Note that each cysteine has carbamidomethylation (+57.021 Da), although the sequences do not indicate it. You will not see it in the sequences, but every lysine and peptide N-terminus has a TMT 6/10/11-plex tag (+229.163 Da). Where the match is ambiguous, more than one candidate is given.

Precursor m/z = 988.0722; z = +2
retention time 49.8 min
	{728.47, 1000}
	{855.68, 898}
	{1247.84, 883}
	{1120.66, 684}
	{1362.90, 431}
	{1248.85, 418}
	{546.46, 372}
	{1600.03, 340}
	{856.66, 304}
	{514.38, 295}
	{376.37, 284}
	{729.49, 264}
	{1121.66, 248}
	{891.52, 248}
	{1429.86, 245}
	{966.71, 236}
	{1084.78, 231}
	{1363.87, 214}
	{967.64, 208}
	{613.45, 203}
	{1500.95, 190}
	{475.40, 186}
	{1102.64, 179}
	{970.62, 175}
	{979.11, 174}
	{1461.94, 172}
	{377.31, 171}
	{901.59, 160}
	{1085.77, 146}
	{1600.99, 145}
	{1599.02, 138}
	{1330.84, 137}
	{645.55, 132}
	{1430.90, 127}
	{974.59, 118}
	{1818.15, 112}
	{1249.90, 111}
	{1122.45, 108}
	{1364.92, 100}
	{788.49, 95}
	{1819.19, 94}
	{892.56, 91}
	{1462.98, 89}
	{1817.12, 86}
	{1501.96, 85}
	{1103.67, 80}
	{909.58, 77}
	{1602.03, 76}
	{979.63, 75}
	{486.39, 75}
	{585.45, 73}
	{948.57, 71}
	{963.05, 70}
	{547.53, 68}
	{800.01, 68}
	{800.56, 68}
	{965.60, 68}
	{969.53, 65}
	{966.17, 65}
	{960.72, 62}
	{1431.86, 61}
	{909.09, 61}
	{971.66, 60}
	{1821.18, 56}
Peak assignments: y1 +K 376.37 | y2 +V 475.40 | y3 +A 546.46 | y4 +V 645.55 | y6 +PL 855.68 | y8 +TQ 1084.78 | y9 +Y 1247.84 | y10 +N(deam) 1362.90 | y11 +V 1461.94 | y12 +H 1599.02 | y12^2 800.01 | b1 +F 377.31 | b2 +H 514.38 | b3 +V 613.45 | b4 +N(deam) 728.47 | b5 +Y 891.52 | b7 +TQ 1120.66 | b9 +PL 1330.84 | b10 +V 1429.86 | b11 +A 1500.95 | b12 +V 1600.03 | y7-NH3 966.71 | b6-H2O 974.59 | b7-H2O 1102.64 | a2 486.39 | a3 585.45 | prec-H2O^2 979.11 | y3+i 547.53 | b4+i 729.49 | y6+i 856.66 | b5+i 892.56 | y8+i 1085.77 | b7-H2O+i 1103.67 | b7+i 1121.66 | y9+i 1248.85 | y10+i 1363.87 | b10+i 1430.90 | y11+i 1462.98 | b11+i 1501.96 | b12+i 1600.99
Assignment: FHVN(deam)YTQPLVAVK
Certainty: 99%
Alternatives: none
Modified residues: deamidation on N4; Elemental formula: C88[13C]8H149N19[15N]2O23; Calculated mass: 1974.1344 Da; Precursor error: -2.3 ppm; Intensity explained: 83%; Cleavages seen: 10 of 12; Protein: Sodium/potassium-transporting ATPase subunit beta-2 (Atp1b2, P14231)

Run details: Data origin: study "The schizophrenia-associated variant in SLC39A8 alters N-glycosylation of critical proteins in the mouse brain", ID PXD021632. The specimen is from Mus musculus. The study asks whether the schizophrenia-associated A391T variant of the manganese transporter SLC39A8 changes protein N-glycosylation in the brain, using homozygous knock-in mice compared with wild type. Cortex N-glycopeptides from several mice were enriched, TMT-labelled, pooled and fractionated by high-pH reversed phase. These runs are fractions of one multiplexed pool. Enzymatic digestion was performed using trypsin. Instrument: Orbitrap Fusion Lumos, CID. MS2 resolution: low (0.5 m/z tolerance).